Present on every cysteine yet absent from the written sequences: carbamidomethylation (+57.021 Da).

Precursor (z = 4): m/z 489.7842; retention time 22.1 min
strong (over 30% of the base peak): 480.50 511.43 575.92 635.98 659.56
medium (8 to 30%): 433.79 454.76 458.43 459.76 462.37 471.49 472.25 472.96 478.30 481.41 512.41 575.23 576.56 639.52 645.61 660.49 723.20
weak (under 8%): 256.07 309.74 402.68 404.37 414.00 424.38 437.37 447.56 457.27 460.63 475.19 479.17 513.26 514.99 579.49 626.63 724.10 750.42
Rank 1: RTPRPAAAAEQPAKPAAPR
P(correct): 0.90
Runners-up: none
Modifications: none
Formula: C84H142N30O24
Monoisotopic mass: 1955.0813 Da
Precursor error: +13.5 ppm
Explained intensity: 31%
Bonds covered: 3 of 18
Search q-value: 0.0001
Labelled peaks: y5 or b4 = 511.43; b13^2 = 659.56; b11^2 = 575.23; y6 or y13^2 = 639.52; y8^2 = 404.37; b7 = 750.42

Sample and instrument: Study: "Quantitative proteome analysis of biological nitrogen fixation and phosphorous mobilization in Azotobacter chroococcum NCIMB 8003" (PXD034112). Recorded for this sample: organism: Azotobacter chroococcum; strain: NCIMB 8003; material: cells. The digesting enzyme was trypsin. MS instrument: Orbitrap Fusion | fragmentation: CID. Fragment tolerance: 0.5 m/z.